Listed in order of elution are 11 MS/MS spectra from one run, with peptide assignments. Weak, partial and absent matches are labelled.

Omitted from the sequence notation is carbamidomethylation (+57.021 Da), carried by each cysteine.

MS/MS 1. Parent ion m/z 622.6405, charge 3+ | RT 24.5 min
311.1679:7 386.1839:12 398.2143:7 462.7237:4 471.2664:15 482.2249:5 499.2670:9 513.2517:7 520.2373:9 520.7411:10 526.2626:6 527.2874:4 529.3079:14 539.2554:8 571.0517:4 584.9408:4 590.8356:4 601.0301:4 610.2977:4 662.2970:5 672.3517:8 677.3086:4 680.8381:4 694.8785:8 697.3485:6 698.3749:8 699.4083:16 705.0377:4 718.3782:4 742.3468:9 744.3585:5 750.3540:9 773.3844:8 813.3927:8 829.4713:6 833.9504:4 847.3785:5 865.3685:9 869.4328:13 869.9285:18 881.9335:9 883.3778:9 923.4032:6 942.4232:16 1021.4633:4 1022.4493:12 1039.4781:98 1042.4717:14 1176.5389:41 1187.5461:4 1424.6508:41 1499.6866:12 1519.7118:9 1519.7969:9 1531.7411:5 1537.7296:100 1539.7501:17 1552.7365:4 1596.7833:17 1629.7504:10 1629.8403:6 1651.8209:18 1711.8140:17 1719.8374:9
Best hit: GASIITFHPEASEHVDR [firm]
Modifications: none; Chemical formula: C81H124N24O27; Share of listed intensity explained: 55%; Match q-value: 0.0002; Measured neutral mass: 1864.900 Da
Peak identities:
311.1679 → b4-H2O
386.1839 → internal TFH
499.2670 → internal ITFH
520.2373 → y9 2+
520.7411 → y9 2+ isotope
662.2970 → y11 2+
742.3468 → y6
813.3927 → y7
869.4328 → y15 2+
869.9285 → y15 2+ isotope
942.4232 → y8
1021.4633 → y9-H2O
1022.4493 → y9-NH3
1039.4781 → y9
1176.5389 → y10
1424.6508 → y12
1519.7118 → y13-H2O
1537.7296 → y13
1719.8374 → y15-H2O

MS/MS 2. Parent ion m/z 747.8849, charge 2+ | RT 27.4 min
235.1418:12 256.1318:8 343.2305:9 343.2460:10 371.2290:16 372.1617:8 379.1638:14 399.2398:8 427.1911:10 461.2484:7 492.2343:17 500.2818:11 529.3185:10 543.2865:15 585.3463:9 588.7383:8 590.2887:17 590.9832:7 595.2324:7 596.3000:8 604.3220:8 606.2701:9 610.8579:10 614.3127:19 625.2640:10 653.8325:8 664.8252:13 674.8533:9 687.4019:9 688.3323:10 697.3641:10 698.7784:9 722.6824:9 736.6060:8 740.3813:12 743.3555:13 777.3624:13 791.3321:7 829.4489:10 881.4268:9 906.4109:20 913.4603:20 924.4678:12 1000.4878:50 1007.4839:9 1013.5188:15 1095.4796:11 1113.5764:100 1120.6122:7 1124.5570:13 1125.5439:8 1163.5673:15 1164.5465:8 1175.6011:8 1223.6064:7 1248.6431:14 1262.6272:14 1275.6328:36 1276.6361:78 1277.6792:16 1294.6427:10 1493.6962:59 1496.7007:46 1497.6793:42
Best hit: VTAVEAKEDGIYVT [firm]
Modifications: none; Chemical formula: C66H107N15O24; Share of listed intensity explained: 32%; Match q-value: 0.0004; Measured neutral mass: 1493.755 Da
Peak identities:
343.2305 → a4
371.2290 → b4
492.2343 → b10-NH3 2+
924.4678 → y8
1000.4878 → b10
1113.5764 → b11
1124.5570 → y10
1223.6064 → y11
1248.6431 → a12
1276.6361 → b12
1294.6427 → y12

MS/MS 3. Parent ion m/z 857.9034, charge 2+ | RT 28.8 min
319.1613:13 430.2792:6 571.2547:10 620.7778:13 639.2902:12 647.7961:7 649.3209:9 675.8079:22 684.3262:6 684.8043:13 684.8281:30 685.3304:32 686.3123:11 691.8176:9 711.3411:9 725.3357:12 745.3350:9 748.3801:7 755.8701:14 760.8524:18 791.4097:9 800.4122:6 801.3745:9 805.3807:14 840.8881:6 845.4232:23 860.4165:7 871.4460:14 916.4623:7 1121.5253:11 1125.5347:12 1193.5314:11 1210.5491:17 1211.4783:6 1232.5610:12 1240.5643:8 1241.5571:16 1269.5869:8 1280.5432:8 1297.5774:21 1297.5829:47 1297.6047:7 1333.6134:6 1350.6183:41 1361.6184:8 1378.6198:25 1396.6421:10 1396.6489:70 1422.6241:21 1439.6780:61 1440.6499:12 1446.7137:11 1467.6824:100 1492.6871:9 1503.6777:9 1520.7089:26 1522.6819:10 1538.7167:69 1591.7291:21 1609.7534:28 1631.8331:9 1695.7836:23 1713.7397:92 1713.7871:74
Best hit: GVTPVHFDSANDGVAAAS [good]
Modifications: none; Chemical formula: C73H111N21O27; Share of listed intensity explained: 45%; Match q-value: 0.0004; Measured neutral mass: 1713.792 Da
Peak identities:
319.1613 → y4
620.7778 → b12 2+
686.3123 → y8-H2O
725.3357 → b15-H2O 2+
760.8524 → b16-H2O 2+
805.3807 → b17 2+
1125.5347 → b11
1240.5643 → b12
1269.5869 → a13
1280.5432 → b13-NH3
1297.5829 → b13
1378.6198 → b14-H2O
1396.6489 → b14
1439.6780 → y15-H2O
1440.6499 → y15-NH3
1467.6824 → b15
1520.7089 → b16-H2O
1538.7167 → b16
1591.7291 → b17-H2O
1609.7534 → b17

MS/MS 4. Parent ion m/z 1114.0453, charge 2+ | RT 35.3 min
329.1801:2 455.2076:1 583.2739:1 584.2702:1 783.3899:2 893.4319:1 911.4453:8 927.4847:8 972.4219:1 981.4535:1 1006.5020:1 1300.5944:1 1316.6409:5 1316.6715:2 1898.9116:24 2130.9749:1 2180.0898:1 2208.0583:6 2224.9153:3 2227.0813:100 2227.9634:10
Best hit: NTIPVEEQPEYPGNLELER [good]
Modifications: none; Chemical formula: C97H151N25O35; Share of listed intensity explained: 84%; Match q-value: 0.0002; Measured neutral mass: 2226.076 Da
Peak identities:
329.1801 → b3
583.2739 → internal PVEEQ
783.3899 → b7
893.4319 → b8-H2O
911.4453 → b8
927.4847 → y8
1006.5020 → y17 2+
1300.5944 → b11
1316.6409 → y11
1898.9116 → y16
2227.0813 → parent

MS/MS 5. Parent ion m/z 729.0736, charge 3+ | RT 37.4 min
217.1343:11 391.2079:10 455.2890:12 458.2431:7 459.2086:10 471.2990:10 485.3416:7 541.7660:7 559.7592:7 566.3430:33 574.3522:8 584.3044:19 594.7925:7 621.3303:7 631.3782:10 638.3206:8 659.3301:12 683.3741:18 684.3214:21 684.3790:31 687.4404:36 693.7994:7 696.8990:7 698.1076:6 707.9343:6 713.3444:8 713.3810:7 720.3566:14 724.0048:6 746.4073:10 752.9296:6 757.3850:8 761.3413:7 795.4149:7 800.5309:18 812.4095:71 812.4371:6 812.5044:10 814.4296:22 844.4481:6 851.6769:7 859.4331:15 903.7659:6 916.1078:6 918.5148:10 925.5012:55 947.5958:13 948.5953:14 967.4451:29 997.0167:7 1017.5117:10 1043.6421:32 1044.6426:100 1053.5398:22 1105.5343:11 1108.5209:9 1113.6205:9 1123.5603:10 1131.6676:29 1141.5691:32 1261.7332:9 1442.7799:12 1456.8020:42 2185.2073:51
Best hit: KPETGAVELESPFILLADKK [firm]
Modifications: none; Chemical formula: C100H165N23O31; Share of listed intensity explained: 49%; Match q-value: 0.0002; Measured neutral mass: 2184.199 Da
Peak identities:
459.2086 → internal ELES
471.2990 → internal PFIL
566.3430 → y10 2+
574.3522 → y5
584.3044 → b6
683.3741 → b7
687.4404 → y6
800.5309 → y7
812.4095 → b8
925.5012 → b9
947.5958 → y8
948.5953 → y8 isotope
1044.6426 → y9
1123.5603 → b11-H2O
1131.6676 → y10
1141.5691 → b11
2185.2073 → parent

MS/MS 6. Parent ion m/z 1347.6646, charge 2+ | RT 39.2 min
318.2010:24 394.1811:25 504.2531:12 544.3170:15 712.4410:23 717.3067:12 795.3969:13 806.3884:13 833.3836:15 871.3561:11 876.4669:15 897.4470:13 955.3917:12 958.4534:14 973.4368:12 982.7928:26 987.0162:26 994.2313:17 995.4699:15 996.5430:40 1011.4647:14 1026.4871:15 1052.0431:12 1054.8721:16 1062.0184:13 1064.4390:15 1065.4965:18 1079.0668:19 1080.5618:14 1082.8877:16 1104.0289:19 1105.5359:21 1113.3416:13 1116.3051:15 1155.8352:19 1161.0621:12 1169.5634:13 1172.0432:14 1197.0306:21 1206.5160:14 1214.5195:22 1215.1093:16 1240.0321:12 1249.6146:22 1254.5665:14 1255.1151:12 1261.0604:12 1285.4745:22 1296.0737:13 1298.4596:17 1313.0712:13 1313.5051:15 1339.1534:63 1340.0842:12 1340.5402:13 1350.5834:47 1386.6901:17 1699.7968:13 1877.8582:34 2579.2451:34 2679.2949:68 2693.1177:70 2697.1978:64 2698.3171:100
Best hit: TPGHPEVGYTAGVETTTGPLGQGIANAV [tentative]
Measured neutral mass: 2693.315 Da
Peak identities:
544.3170 → y6
996.5430 → y11
1080.5618 → y12-NH3
1161.0621 → b24 2+
1339.1534 → parent-NH3 2+

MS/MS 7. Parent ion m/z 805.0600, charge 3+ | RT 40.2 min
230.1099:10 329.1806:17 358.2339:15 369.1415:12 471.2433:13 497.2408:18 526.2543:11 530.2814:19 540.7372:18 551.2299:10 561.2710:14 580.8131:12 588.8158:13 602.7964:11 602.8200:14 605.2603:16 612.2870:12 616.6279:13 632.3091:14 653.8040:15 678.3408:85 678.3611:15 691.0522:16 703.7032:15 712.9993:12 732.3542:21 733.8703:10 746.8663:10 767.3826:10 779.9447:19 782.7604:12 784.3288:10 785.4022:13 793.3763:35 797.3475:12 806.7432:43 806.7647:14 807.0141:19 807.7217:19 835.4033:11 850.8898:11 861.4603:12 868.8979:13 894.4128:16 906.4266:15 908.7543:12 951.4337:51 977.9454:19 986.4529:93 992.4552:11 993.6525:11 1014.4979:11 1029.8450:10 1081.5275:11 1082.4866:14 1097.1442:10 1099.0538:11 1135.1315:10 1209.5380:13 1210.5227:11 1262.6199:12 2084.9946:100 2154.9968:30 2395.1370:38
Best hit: AGSLLCFDKLVEEGTDPAYAEK [good]
Modifications: only the fixed ones; Chemical formula: C106H165N25O37S; Share of listed intensity explained: 41%; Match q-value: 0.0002; Measured neutral mass: 2412.158 Da
Peak identities:
329.1806 → b4
471.2433 → internal LVEE
540.7372 → y10 2+
602.8200 → b11 2+
605.2603 → y11 2+
678.3408 → y6
793.3763 → y7
894.4128 → y8
906.4266 → y16 2+
951.4337 → y9
977.9454 → y17-NH3 2+
986.4529 → y17 2+
1209.5380 → y11
2084.9946 → y18

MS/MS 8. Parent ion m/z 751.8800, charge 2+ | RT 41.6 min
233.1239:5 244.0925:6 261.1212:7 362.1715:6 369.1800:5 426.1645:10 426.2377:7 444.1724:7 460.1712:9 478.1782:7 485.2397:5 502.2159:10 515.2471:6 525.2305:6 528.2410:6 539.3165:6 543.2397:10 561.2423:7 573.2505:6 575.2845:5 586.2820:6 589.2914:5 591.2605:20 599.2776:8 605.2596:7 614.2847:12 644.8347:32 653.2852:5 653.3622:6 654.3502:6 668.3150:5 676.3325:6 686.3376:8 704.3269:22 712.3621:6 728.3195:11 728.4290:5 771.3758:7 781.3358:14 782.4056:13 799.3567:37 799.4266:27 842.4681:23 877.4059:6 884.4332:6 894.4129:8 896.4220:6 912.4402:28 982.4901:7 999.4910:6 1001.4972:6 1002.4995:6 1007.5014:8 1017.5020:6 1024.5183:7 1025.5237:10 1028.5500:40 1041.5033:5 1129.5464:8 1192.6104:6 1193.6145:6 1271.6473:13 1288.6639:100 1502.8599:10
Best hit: VFDVNEPLSQINQ [firm]
Modifications: none; Chemical formula: C66H103N17O23; Share of listed intensity explained: 18%; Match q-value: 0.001; Measured neutral mass: 1501.745 Da
Peak identities:
244.0925 → y2-NH3
261.1212 → y2
362.1715 → b3
485.2397 → y4-NH3
575.2845 → b5
589.2914 → y5
676.3325 → a6
704.3269 → b6
782.4056 → y7-NH3
799.4266 → y7
1001.4972 → b9
1002.4995 → b9 isotope
1024.5183 → y9-H2O
1129.5464 → b10

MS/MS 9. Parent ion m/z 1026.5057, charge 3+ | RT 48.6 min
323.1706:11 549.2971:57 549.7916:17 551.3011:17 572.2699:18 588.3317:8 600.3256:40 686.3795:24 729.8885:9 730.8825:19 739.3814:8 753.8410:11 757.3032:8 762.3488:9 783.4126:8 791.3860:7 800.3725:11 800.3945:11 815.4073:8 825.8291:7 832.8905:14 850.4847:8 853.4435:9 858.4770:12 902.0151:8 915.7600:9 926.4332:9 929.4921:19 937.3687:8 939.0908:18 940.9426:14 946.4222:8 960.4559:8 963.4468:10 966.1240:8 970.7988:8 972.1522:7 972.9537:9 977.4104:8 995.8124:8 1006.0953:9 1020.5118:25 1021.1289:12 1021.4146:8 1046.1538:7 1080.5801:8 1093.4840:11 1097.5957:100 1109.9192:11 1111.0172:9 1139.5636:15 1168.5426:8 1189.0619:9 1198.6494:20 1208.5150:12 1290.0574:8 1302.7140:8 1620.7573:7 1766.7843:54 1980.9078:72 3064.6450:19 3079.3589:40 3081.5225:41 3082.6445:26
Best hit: STQPASDIYEDEGILM(+15.99)ITPAATAPELTAR [good]
Modifications: oxidation on M16; Chemical formula: C132H213N33O49S; Share of listed intensity explained: 44%; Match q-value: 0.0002; Measured neutral mass: 3076.495 Da
Peak identities:
549.2971 → y11 2+
572.2699 → b6
686.3795 → y6
729.8885 → y14 2+
800.3725 → b8
858.4770 → y8
929.4921 → y9
946.4222 → b9-NH3
963.4468 → b9
1020.5118 → parent-H2O 3+
1080.5801 → y11-NH3
1097.5957 → y11
1139.5636 → y21 2+
1198.6494 → y12
1766.7843 → b16
1980.9078 → b18

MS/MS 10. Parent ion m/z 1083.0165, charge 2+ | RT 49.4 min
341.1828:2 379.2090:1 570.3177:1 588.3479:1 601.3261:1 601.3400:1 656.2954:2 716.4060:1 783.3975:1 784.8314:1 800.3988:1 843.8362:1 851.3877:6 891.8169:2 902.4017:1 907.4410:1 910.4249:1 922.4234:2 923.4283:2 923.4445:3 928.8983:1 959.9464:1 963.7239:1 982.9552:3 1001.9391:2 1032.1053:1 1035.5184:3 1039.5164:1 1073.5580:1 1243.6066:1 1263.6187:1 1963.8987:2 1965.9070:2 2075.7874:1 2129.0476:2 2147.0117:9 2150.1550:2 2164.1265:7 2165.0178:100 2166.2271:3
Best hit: ISTGIEDGEDLIADLEN(+0.98)GFR [good]
Modifications: deamidation on N17; Chemical formula: C92H145N23O37; Share of listed intensity explained: 70%; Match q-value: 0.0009; Measured neutral mass: 2164.018 Da
Peak identities:
341.1828 → b4-H2O
379.2090 → y3
601.3261 → b6
851.3877 → y7
902.4017 → b9
922.4234 → y8
923.4283 → y17-H2O 2+
982.9552 → y18 2+
1035.5184 → y9
1243.6066 → b12
1263.6187 → y11
2165.0178 → parent

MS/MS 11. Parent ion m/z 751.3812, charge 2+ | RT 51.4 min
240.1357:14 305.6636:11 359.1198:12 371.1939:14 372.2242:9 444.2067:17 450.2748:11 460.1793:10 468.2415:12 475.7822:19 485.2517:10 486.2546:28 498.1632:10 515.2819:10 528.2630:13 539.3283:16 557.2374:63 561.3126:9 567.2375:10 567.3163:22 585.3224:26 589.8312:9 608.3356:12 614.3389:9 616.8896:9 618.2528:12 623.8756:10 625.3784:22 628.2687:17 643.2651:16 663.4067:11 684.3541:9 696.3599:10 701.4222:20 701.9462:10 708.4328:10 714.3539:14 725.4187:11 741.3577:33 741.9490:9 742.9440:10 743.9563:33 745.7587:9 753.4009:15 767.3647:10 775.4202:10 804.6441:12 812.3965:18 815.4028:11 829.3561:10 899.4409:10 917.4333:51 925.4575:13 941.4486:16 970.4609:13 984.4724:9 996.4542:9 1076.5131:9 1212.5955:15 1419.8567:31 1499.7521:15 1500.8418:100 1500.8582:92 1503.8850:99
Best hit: GTVVDIPALCDALAS [tentative]
Measured neutral mass: 1500.748 Da
Peak identities:
240.1357 → b3-H2O
567.3163 → b6-H2O
585.3224 → b6
618.2528 → y6-H2O
725.4187 → a8
753.4009 → b8
899.4409 → y9-H2O
917.4333 → y9
1212.5955 → b12

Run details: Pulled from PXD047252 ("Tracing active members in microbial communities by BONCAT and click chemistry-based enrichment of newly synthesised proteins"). Species listed for the study: Saccharomyces cerevisiae and Escherichia coli str. K-12 substr. W3110. Experimental condition: extract: newly synthesised protein eluate (amino acid-blocked streptavidin beads). Enzymatic digestion was performed using trypsin. The instrument used was Bruker Daltonics timsTOF series.